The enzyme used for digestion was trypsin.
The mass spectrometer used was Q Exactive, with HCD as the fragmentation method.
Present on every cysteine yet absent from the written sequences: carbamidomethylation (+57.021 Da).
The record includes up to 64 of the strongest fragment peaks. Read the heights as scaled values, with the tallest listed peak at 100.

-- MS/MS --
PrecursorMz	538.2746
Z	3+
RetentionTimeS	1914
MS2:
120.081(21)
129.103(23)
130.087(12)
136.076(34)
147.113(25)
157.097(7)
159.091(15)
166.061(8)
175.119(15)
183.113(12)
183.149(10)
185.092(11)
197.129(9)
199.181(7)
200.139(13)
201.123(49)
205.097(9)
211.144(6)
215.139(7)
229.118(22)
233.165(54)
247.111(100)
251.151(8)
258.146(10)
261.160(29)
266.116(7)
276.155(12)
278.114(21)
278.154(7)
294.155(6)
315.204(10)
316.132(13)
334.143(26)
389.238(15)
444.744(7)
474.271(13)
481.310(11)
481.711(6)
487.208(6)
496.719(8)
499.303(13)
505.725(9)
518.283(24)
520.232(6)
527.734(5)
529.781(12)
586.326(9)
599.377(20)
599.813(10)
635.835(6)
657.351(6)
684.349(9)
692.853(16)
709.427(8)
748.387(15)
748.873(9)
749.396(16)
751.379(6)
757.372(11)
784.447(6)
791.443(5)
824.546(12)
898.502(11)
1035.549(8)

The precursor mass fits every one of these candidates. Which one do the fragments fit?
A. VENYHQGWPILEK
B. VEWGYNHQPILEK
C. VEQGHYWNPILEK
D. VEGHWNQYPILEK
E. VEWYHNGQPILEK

E.

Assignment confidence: confident, 99%
Matched peaks:
* 201.123 = a2
* 136.076 = Y immonium
* 147.113 = y1
* 518.283 = y9(2+)
* 129.103 = y1-H2O
* 229.118 = b2
* 599.377 = y5
* 692.853 = y11(2+)
* 389.238 = y3
* 159.091 = W immonium
* 276.155 = y2
* 130.087 = y1-NH3
* 757.372 = y12(2+)
* 898.502 = y8
* 599.813 = y10(2+)
* 258.146 = y2-H2O
* 684.349 = y11-NH3(2+)
* 709.427 = y6-H2O
* 1035.549 = y9
* 784.447 = y7
* 487.208 = WYH internal